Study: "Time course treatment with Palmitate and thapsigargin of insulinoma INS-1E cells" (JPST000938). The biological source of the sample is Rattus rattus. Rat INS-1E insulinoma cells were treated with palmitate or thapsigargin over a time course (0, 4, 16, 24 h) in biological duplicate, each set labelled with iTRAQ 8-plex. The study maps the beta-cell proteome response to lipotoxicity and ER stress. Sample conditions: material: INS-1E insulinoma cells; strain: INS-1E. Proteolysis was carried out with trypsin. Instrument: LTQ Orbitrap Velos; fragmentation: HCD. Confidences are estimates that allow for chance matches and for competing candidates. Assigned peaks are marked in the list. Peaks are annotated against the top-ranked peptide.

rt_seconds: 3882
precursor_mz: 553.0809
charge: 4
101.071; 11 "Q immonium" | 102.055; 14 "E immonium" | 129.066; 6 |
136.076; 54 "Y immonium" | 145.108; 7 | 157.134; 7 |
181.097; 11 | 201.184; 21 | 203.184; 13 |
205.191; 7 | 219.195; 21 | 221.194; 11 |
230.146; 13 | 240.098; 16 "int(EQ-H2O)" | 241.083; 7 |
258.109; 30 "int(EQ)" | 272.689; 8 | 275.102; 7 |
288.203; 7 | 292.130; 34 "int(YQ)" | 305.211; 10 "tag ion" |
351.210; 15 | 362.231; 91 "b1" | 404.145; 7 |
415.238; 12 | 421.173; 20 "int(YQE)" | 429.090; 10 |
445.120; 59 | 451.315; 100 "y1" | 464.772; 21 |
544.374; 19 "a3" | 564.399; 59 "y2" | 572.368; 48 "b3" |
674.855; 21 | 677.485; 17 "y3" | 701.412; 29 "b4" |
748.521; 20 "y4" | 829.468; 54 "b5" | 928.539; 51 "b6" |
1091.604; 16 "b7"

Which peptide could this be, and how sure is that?
(itraq8)-GPIEQVYQEIAILK(itraq8) (prob. 0.99)

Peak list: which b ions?
b1, b3, b4, b5, b6 and b7.

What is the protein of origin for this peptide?
Calcium/calmodulin-dependent protein kinase kinase 2 (Camkk2, O88831, Rattus norvegicus), residues 227 to 240.

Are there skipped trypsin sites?
Zero.

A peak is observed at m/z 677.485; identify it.
m/z 677.485 is y3: the last 3 residues (ILK), charge 1+.